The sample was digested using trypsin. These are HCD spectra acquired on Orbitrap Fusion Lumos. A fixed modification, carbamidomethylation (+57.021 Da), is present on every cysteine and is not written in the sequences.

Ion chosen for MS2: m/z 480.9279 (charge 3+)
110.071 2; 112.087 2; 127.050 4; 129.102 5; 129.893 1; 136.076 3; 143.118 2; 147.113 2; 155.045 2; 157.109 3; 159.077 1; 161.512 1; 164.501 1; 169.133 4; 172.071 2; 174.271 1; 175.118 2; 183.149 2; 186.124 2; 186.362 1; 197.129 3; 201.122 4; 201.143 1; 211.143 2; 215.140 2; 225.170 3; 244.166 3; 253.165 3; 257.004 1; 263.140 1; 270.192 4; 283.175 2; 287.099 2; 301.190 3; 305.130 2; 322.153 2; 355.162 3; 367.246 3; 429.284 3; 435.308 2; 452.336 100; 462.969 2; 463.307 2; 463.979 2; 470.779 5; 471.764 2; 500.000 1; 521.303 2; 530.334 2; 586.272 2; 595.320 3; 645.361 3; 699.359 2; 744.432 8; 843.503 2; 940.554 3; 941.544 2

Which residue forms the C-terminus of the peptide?
The residue is lysine (K).

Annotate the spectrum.
129.102: y(1)-H2O
147.113: y(1)
155.045: b(2)-NH3
172.071: b(2)
287.099: b(3)
429.284: y(4)
470.779: y(9)^2+
521.303: y(10)^2+
530.334: y(5)
645.361: y(6)
744.432: y(7)
843.503: y(8)
940.554: y(9)

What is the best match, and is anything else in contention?
GNDITPVVDTPGKK
Confidence in the match: 0.99

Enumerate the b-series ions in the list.
b2 and b3.